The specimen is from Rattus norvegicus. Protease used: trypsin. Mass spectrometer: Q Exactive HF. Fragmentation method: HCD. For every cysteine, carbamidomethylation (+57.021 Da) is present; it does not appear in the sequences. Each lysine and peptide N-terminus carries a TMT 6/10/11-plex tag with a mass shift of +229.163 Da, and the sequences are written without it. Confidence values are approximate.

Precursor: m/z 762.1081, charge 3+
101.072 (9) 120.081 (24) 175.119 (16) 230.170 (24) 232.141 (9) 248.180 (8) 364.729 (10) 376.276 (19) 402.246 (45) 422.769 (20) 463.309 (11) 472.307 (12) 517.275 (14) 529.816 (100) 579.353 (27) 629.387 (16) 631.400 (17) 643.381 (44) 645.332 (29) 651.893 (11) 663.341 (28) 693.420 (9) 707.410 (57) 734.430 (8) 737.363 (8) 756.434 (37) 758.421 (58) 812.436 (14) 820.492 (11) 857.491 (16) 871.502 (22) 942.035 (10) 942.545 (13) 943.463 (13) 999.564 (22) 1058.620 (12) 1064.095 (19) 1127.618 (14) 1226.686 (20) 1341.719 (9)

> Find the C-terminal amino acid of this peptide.
Arginine, symbol R.

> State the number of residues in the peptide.
16 residues.

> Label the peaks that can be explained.
- 175.119: y1
- 232.141: y2
- 402.246: y4
- 517.275: y5
- 645.332: y6
- 758.421: y7
- 871.502: y8
- 999.564: y9
- 1127.618: y10
- 1226.686: y11
- 1341.719: y12
- 422.769: b3^2+
- 472.307: b4^2+
- 1058.620: b5
- 529.816: b5^2+
- 579.353: b6^2+
- 643.381: b7^2+
- 707.410: b8^2+
- 820.492: b10^2+
- 942.035: b12^2+
- 756.434: precursor-17^3+
- 101.072: immonium Q
- 230.170: intact tag

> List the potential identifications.
KQEVDVQQLIQDAVGR
Conf.: secure

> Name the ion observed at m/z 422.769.
Assignment for m/z 422.769: b3^2+, i.e. the first 3 residues (KQE), charge 2+.

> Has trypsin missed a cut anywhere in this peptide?
1: after K1.

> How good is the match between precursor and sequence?
Against the calculated m/z of 762.1057, the error is +3.2 ppm.